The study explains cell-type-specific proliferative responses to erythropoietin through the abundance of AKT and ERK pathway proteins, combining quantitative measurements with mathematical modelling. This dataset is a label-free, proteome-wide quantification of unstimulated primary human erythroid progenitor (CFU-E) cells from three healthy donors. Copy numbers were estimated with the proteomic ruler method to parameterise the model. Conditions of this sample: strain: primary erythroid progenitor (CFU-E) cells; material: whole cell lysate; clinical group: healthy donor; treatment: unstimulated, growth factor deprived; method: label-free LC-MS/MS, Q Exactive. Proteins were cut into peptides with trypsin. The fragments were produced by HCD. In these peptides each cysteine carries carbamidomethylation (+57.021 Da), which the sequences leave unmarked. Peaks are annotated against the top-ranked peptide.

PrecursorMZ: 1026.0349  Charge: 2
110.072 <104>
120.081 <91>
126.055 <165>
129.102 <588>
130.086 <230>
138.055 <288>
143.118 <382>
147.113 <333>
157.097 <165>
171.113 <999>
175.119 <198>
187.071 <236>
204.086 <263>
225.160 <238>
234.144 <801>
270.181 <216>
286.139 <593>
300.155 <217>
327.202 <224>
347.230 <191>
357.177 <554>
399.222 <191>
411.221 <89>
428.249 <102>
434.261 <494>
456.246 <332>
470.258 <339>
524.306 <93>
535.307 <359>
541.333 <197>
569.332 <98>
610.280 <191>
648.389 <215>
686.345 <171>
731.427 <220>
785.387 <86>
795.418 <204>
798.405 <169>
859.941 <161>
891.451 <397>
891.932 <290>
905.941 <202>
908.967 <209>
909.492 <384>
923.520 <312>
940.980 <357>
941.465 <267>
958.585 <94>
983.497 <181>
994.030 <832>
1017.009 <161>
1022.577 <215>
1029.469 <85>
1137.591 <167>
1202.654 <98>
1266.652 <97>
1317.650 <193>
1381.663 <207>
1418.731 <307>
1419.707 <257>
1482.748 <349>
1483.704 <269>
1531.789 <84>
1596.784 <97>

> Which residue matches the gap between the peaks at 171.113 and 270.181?
The spacing comes out at 99.068. That corresponds to valine (V), residue mass 99.068.

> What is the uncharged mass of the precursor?
It comes to 2050.055 Da, via (m/z − 1.00728) × 2.

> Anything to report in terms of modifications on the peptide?
Modified: yes (oxidation on M13).

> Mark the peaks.
171.113: b2
994.030: p-CH4SO²⁺
234.144: y2
286.139: internal-VGE
129.102: y1-H2O
357.177: internal-AVGE
434.261: y4
891.451: y16²⁺
143.118: a2
535.307: y5
940.980: y17²⁺
1482.748: y13
147.113: y1
456.246: b5
923.520: y8
1418.731: y13-CH4SO
187.071: internal-GE
130.086: y1-NH3
327.202: b4
731.427: y7-CH4SO
300.155: internal-GEL
270.181: b3
648.389: y6
1022.577: y9
1381.663: y12
795.418: y7
541.333: a6
347.230: y3
399.222: internal-VGEL
798.405: y14²⁺
157.097: internal-VG
1017.009: p-H2O²⁺
428.249: a5
1202.654: y11-CH4SO
569.332: b6
1266.652: y11
958.585: y9-CH4SO
1029.469: b10

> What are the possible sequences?
VAVGELTDEDVKM(+15.99)ITSLSK - confident